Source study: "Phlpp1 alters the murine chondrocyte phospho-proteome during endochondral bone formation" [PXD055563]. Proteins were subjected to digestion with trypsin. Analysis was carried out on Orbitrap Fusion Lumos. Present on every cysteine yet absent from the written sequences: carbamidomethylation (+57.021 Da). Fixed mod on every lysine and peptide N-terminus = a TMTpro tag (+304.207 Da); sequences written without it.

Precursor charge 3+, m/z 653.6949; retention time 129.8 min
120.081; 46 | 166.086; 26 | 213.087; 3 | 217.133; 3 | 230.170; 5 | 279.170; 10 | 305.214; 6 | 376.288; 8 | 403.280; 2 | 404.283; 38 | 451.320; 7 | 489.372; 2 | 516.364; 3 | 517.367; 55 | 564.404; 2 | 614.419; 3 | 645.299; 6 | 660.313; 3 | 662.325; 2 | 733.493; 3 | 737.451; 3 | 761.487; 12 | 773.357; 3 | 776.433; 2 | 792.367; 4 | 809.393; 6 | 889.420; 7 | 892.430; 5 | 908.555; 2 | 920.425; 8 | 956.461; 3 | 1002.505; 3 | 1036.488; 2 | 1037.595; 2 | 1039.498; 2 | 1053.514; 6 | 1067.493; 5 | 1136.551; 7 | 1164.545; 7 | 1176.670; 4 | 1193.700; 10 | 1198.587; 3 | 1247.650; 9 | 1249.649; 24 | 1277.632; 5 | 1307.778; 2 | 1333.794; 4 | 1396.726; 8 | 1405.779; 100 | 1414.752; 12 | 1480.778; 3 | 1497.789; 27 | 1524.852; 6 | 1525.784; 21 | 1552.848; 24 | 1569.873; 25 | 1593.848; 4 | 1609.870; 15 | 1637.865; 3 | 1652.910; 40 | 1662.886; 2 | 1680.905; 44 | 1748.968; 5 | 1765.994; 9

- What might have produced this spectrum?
  - VLPFFERPDFQLF - 0.99

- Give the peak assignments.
  immonium F (120.08), y1 (166.09), internal-PD (213.09), y2 (279.17), intact tag (305.21), a1 (376.29), b1 (404.28), a2 (489.37), b2 (517.37), b3 (614.42), a4 (733.49), b4 (761.49), b5 (908.56), b6 (1037.60), b7-NH3 (1176.67), b7 (1193.70), y9 (1198.59), b9 (1405.78), a10 (1524.85), b10 (1552.85), a11 (1652.91), b11-H2O (1662.89), b11 (1680.91)

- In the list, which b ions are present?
  b1, b2, b3, b4, b5, b6, b7, b9, b10 and b11.